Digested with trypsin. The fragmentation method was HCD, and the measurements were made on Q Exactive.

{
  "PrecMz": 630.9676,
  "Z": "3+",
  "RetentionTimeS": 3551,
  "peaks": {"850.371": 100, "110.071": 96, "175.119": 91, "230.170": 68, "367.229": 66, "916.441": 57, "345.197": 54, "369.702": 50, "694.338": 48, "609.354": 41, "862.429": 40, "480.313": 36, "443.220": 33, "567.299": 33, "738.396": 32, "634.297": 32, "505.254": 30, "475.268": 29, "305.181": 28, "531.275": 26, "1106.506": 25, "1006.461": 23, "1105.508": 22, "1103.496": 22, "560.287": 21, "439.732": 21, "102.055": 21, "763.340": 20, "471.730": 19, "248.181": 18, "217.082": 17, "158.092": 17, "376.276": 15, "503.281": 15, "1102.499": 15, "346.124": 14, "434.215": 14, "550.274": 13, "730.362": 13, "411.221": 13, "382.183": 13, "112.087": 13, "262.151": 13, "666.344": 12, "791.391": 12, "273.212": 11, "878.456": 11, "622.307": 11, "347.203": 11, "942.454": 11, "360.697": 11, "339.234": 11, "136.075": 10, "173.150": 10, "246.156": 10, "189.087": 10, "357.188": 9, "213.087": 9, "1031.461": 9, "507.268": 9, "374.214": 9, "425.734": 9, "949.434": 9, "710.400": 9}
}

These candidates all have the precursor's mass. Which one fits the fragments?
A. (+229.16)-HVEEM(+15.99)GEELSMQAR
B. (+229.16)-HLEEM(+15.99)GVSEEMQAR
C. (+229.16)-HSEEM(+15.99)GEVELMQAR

Chosen: B ((+229.16)-HLEEM(+15.99)GVSEEMQAR). Match counts for b and y ions: 5 for A, 18 for B and 5 for C.

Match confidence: 99%
Annotated peaks: y1 175.119, y2 246.156, y3 374.214, y4 505.254, y5 634.297, y6 763.340, y7 850.371, y8 949.434, y9 1006.461, b1 367.229, b2 480.313, b3 609.354, b3 2+ 305.181, b4 738.396, b4 2+ 369.702, b5 2+ 443.220, b6 942.454, b6 2+ 471.730, y1-NH3 158.092, y3-NH3 357.188, b4-H2O 2+ 360.697, b5-H2O 2+ 434.215, b6-CH4SO 878.456, a1 339.234, a4 710.400, int. SE-CO 189.087, int. SE 217.082, int. SEE 346.124, imm E 102.055, imm H 110.071, imm R-NH3 112.087, whole tag 230.170
Likely co-fragmented peptide: (+229.16)-DWYPAHSR [z=2] - y2 262.151, b2 531.275, y5 567.299, b3 694.338, y6 730.362, b4 791.391, b5 862.429, y7 916.441